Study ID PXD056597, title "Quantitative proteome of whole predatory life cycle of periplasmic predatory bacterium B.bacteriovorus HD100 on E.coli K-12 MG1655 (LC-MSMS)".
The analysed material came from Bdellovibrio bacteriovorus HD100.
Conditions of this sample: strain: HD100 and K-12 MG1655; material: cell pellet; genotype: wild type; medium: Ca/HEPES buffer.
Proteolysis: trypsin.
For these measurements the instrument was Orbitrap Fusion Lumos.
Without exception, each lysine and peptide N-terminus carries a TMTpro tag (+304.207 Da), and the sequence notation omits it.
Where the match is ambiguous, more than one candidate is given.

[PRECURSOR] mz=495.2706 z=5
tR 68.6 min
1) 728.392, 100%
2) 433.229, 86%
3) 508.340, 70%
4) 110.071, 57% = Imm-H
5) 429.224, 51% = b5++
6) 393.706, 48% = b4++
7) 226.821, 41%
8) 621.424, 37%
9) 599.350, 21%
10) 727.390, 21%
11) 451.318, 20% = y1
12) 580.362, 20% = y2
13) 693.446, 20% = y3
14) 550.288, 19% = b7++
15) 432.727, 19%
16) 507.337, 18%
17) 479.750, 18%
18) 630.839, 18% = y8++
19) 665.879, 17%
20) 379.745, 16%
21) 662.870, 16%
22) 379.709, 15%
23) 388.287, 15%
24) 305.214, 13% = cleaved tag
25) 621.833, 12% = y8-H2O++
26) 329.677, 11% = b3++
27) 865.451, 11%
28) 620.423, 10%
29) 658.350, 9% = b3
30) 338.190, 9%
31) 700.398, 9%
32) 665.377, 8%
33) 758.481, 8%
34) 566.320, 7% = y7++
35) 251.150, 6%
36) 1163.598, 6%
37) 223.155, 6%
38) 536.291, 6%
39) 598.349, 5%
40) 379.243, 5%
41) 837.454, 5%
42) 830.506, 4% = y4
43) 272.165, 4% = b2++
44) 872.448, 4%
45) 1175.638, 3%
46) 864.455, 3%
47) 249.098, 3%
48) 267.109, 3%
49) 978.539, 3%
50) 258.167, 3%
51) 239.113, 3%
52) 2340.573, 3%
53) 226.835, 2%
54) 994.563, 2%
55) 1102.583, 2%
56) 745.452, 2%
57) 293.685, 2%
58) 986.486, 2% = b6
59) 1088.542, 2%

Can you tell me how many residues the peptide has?
16 residues long.

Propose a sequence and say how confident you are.
THDQAELIEEATHLEK
How sure: 0.99
Other possibilities: none close
Probably co-isolated: FFEHLKG, 3+, precursor 495.96. Ions: y2 508.340, b2 599.350, y3 621.424, b3 728.392, y4 758.481, b4 865.451, b5 978.539